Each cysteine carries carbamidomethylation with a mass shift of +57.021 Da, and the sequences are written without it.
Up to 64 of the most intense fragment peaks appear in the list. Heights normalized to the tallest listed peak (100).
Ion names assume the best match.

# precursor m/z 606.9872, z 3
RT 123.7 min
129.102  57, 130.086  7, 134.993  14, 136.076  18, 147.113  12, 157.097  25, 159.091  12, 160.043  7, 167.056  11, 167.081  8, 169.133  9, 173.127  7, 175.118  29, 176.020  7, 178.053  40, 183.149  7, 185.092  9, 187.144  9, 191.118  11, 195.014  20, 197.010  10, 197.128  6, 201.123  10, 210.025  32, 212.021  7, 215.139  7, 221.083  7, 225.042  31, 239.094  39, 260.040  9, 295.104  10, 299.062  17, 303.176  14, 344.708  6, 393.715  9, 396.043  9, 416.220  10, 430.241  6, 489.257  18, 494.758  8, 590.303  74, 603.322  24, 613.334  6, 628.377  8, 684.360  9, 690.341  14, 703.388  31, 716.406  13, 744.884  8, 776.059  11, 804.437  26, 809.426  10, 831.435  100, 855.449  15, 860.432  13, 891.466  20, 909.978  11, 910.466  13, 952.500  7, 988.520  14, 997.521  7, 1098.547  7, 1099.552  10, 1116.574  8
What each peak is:
- y1 +R, 175.118
- y2 +Q, 303.176
- y3 +W, 489.257
- y4 +T, 590.303
- y5 +I, 703.388
- y6 +T, 804.437
- y7 +S, 891.466
- y8 +P, 988.520
- y8²⁺, 494.758
- b5, 603.322
- b6 +I, 716.406
- b7 +D, 831.435
- b7²⁺, 416.220
- b10 +PST, 1116.574
- y6-H2O²⁺, 393.715
- b8-H2O, 910.466
- b10-H2O, 1098.547
- b10-NH3, 1099.552
- a2, 191.118
- parent²⁺, 909.978
- int PS-CO, 157.097
- int PS-H2O, 167.081
- int PS, 185.092
- int TI-CO, 187.144
- int TI-H2O, 197.128
- int TI, 215.139
- imm(W), 159.091
Match: FARLDIDPSTITWQR, probability 99%
Modifications: none
Molecular formula: C82H127N23O24
Error: -1.5 ppm
Share of listed intensity explained: 50%
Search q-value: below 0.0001
Protein: Monofunctional C1-tetrahydrofolate synthase, mitochondrial (MTHFD1L, Q6UB35)
Position in protein: 561-575
Organism: Homo sapiens
Observed mass: 1817.940 Da
Residues whose order the peaks leave open: F1-D5

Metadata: The study's record names Homo sapiens and Mus musculus. The peptides come from proteins digested with trypsin. Measurements were performed with Q Exactive as the instrument.